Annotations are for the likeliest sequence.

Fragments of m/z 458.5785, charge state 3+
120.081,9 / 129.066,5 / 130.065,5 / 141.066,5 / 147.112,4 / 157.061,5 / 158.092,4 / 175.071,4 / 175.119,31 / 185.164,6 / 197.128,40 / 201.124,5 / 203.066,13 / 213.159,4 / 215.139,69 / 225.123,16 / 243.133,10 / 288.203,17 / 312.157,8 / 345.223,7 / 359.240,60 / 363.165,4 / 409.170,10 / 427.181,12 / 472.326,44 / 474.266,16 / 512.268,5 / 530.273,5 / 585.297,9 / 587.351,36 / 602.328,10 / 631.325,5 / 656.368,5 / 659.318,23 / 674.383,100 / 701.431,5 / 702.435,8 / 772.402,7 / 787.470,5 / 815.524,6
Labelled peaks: 175.119 is y1 +R | 345.223 is y3 +AV | 474.266 is y4 +E | 602.328 is y5 +Q | 530.273 is b4 | 659.318 is b5 +E | 772.402 is b6 +L | 158.092 is y1-NH3 | 585.297 is y5-NH3 | 512.268 is b4-H2O | 631.325 is a5
First choice: ERLMELQEAVR, very strong, 98%
Monoisotopic mass: 1372.7133 Da | Explained intensity: 19% | Bond coverage: 6 of 10 | Neutral mass: 1372.714 Da | Order taken from the database: E1-M4, A9-V10
Likely interfering peptide: ELSDIALR, 2+, precursor 458.76. Ions: 243.133 is b2 | 288.203 is y2 | 359.240 is y3 | 472.326 is y4 | 587.351 is y5 | 674.383 is y6 | 787.470 is y7

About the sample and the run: The study covers Homo sapiens and Mus musculus. Conditions of this sample: strain: C57BL/6; material: cerebellum; genotype: Sacs knockout; extract: whole tissue lysate (8 M urea); method: Orbitrap Exploris 480. The proteins had been digested by trypsin. Fragmentation mode: HCD.